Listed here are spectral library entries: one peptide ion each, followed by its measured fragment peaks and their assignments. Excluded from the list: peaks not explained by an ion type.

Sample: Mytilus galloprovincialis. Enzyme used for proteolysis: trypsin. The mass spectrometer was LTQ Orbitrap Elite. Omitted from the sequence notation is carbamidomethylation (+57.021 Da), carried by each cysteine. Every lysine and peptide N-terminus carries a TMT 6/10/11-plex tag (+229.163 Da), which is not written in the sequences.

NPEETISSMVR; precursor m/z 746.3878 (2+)
158.093[0.12] <y(1)-NH3>; 175.119[0.56] <y(1)>; 230.170[1.00] <intact tag>; 274.188[0.03] <y(2)>; 316.219[0.22] <a(1)>; 344.214[0.28] <b(1)>; 356.146[0.04] <int. PEE>; 405.178[0.08] <int. SSMV>
457.194[0.10] <int. PEET>; 492.260[0.07] <y(4)>; 570.309[0.10] <b(3)>; 579.289[0.04] <y(5)>; 692.377[0.05] <y(6)>; 699.352[0.16] <b(4)>; 782.387[0.04] <b(5)-H2O>; 793.422[0.14] <y(7)>
800.401[0.24] <b(5)>; 913.480[0.05] <b(6)>; 922.470[0.19] <y(8)>; 982.501[0.04] <b(7)-H2O>; 1000.512[0.05] <b(7)>; 1033.503[0.03] <y(9)-H2O>; 1051.505[0.07] <y(9)>; 1069.535[0.08] <b(8)-H2O>
1087.542[0.05] <b(8)>; 1148.562[0.69] <y(10)>
How sure: 0.99